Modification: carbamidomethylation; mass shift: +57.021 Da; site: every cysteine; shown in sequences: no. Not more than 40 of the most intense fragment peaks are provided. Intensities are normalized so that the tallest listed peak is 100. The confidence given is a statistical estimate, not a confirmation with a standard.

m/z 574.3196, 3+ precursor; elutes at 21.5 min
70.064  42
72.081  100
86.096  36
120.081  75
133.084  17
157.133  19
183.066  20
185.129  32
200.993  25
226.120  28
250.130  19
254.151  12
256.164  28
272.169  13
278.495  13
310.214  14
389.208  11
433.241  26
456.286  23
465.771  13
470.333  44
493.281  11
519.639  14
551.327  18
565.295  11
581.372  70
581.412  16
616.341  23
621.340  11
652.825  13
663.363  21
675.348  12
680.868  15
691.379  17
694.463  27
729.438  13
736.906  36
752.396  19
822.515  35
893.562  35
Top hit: unidentified
Measured neutral mass: 1719.937 Da

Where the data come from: Peptides were produced with trypsin as the protease. Frag. method: CID.